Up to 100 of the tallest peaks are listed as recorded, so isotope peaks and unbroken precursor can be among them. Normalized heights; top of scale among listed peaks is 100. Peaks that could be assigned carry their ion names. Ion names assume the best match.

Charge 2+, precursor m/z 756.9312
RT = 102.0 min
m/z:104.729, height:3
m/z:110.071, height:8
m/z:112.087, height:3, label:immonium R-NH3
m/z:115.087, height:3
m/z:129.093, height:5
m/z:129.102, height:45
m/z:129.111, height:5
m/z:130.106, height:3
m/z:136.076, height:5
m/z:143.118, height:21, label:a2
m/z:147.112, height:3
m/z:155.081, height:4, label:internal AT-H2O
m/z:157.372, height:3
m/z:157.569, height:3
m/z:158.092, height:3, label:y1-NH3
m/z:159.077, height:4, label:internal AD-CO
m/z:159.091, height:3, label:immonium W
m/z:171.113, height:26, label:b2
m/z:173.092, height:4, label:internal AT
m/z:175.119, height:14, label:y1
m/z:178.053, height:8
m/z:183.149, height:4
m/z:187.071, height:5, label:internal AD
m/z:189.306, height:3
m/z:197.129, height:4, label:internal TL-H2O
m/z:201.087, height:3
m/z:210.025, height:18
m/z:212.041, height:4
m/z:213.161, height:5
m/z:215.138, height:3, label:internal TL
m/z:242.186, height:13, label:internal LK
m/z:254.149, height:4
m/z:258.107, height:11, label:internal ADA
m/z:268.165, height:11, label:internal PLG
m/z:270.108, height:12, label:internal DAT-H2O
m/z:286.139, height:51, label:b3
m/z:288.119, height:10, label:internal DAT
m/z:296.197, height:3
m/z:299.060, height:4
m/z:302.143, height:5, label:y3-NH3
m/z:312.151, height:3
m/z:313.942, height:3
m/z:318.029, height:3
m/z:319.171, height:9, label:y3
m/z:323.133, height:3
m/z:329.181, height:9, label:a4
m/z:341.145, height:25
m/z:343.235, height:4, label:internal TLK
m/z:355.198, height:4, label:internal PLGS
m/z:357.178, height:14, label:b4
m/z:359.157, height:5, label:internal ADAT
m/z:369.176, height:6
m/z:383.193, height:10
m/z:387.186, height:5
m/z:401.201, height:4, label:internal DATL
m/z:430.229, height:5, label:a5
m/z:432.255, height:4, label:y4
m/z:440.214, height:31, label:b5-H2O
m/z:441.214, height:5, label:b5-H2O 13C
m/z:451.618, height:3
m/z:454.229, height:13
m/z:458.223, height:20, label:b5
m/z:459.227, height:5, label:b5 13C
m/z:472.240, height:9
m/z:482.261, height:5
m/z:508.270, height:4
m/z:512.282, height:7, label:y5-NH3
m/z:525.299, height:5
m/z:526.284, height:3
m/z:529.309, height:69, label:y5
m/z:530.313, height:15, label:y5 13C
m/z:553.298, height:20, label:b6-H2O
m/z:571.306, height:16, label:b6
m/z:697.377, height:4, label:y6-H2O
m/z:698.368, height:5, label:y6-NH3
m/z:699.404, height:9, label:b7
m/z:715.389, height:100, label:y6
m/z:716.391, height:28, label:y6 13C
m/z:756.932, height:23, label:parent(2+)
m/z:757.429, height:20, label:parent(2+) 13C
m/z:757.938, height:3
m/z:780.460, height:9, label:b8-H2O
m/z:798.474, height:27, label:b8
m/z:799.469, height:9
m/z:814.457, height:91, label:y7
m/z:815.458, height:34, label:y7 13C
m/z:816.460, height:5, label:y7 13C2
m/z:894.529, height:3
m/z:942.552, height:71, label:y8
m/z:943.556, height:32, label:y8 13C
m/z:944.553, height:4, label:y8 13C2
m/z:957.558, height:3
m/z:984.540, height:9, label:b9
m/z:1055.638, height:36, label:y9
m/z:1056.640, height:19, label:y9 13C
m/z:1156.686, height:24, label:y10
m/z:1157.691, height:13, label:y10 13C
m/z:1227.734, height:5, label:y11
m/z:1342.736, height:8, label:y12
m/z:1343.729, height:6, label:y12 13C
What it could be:
* VADATLKVWPLGSR, high
Elemental formula: C69H113N19O19
Precursor mass error: +1.2 ppm
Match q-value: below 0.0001
Protein match: Uncharacterized protein (LtaPh_2209500, A0A640KGX4)
Taxon: Leishmania tarentolae
Measured neutral mass: 1511.848 Da

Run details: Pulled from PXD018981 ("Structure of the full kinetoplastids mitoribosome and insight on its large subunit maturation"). Species in the dataset: Leishmania tarentolae and Trypanosoma cruzi cruzi. The protein sample was treated with trypsin for digestion. The mass spectrometer used was Q Exactive, with HCD as the fragmentation method.